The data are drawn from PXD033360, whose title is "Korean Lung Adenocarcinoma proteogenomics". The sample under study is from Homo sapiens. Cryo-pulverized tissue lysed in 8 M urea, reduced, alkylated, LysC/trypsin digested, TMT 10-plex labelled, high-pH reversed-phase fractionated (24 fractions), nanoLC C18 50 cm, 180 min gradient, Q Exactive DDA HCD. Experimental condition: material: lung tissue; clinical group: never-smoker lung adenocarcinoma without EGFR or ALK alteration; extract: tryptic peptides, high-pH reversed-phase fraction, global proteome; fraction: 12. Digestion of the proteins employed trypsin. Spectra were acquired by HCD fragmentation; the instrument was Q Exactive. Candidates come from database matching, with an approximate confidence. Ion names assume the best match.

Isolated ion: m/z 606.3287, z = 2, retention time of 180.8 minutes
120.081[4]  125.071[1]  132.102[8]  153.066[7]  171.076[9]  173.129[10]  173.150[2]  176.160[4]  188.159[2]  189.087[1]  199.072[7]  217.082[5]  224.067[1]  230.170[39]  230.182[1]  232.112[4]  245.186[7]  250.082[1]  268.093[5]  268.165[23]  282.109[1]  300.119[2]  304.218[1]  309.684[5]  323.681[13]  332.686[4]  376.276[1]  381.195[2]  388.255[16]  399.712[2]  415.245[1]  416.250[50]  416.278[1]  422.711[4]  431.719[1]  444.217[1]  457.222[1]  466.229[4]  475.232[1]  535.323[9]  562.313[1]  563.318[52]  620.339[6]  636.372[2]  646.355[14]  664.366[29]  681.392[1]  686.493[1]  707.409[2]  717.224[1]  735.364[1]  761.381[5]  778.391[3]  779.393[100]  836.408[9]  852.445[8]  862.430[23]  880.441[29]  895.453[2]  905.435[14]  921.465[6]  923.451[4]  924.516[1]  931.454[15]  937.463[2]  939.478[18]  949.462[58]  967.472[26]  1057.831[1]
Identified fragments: {"y1": 132.10, "y2": 245.19, "b1": 416.25, "b2": 563.32, "b3": 664.37, "b4": 779.39, "b5": 880.44, "b6": 967.47, "y7-18": 778.39, "b3-18": 646.36, "b4-18": 761.38, "b5-18": 862.43, "b6-18": 949.46, "a1": 388.26, "a2": 535.32, "a3": 636.37, "a5": 852.45, "a6": 939.48, "internal TS-18": 171.08, "internal TS": 189.09, "internal TD-18": 199.07, "internal TD": 217.08, "imm. F": 120.08, "tag ion": 230.17}
First choice: (+229.16)-WFTDTSII
Est. probability: 0.99
Mods: a TMT 6/10/11-plex tag on the N-terminus
Theoretical neutral mass: 1210.6437 Da
Precursor mass error: -0.7 ppm
Backbone bonds with an ion: 7 of 7
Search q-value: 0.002
Termini: one end was not made by the enzyme
Order not shown by the fragments: none